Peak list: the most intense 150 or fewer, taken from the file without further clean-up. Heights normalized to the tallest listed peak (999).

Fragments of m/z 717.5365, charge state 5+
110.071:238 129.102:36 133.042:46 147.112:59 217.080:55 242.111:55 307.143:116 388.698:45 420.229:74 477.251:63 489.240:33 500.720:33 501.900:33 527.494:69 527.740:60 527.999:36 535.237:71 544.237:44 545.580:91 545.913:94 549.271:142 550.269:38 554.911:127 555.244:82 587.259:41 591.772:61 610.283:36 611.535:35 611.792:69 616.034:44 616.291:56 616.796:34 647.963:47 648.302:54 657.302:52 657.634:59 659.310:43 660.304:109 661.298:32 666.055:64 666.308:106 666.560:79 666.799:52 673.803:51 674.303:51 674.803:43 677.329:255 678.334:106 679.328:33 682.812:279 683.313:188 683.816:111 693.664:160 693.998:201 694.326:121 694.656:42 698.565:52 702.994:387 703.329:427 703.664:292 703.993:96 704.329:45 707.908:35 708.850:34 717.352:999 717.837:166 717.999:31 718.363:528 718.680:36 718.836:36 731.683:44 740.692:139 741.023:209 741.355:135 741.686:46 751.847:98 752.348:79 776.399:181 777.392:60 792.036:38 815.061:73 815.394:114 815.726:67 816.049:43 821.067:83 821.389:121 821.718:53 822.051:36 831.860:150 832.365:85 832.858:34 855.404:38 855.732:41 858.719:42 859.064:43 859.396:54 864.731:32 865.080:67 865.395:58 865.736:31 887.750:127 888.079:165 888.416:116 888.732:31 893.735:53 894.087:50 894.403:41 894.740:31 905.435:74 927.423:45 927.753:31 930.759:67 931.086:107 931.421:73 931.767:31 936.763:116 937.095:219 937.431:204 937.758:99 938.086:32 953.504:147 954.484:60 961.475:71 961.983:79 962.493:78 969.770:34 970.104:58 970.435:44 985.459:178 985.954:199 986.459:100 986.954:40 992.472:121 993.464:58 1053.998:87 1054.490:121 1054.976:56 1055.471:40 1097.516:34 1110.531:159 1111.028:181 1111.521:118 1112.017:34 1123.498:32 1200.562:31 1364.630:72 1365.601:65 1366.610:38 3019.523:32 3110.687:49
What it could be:
#1 RESEKENYLSEHC(cam)PPLHIPGSMSEVQELC(cam)K (very high)
PTMs: carbamidomethylation on C13 and carbamidomethylation on C29
Monoisotopic mass: 3582.6541 Da
Precursor error: -2.2 ppm
Intensity explained: 54%
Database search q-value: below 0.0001
Protein's organism: Mus musculus
Precursor neutral mass: 3582.646 Da
Order not shown by the fragments: R1-E11, P15-L16, P19-G20
Ion assignments: b17^3 M+1 = 703.329, b17^3 = 702.994, b17^3 M+2 = 703.664, y12^2 = 682.812, y5 = 677.329, H immonium = 110.071, b24^3 M+1 = 937.095, b18^3 M+1 = 741.023, b24^3 M+2 = 937.431, b16^2 M+1 = 985.954, y12^2 M+1 = 683.313, b18^2 M+1 = 1111.028, y6 = 776.399, b16^2 = 985.459, b18^2 = 1110.531, b13^2 = 831.860, y4 = 549.271, b18^3 = 740.692, b18^3 M+2 = 741.355, b13^3 = 554.911, y8 = 992.472, b18^2 M+2 = 1111.521, b24^3 = 936.763, y2 = 307.143, y12^2 M+2 = 683.816, y5-NH3 = 660.304, y5 M+1 = 678.334, b16^2 M+2 = 986.459, b24^3 M+3 = 937.758, b12^2 = 751.847, b17^3 M+3 = 703.993, b17^2 = 1053.998, b13^2 M+1 = 832.365, b21^3 = 821.067, b13^3 M+1 = 555.244, b12^2 M+1 = 752.348, y17^2 M+1 = 961.983, y17^2 M+2 = 962.493, y3 = 420.229, y7 = 905.435, y12 = 1364.630, y17^2 = 961.475, b11 = 1365.601, y1 = 147.112, b16^3 M+1 = 657.634, b25^3 M+1 = 970.104, int ES = 217.080, int PGS = 242.111, b23^3 = 893.735, b16^3 = 657.302, b11-H2O^2 = 674.303, y12-H2O^2 = 673.803, b18^3 M+3 = 741.686, C(cam) immonium = 133.042, y6^2 = 388.698, b25^3 M+2 = 970.435, b11-H2O^2 M+1 = 674.803, y5-H2O = 659.310, b14^3 = 587.259, b16^2 M+3 = 986.954, b7-H2O = 855.404, y4 M+1 = 550.269, b20^3 = 792.036, b11 M+1 = 1366.610, b10-NH3^2 = 610.283, y1-H2O = 129.102, b25^3 = 969.770, b18^2 M+3 = 1112.017, y9 = 1123.498, b22^3 = 864.731

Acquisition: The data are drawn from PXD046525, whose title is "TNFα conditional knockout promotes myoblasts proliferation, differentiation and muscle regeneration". Sample organism: Mus musculus. Sample details: material: primary myoblasts; genotype: floxed control (Tnf flox); time: 2 days differentiation; extract: nuclear protein fraction. The protease here was trypsin. These are HCD spectra acquired on Orbitrap Exploris 480.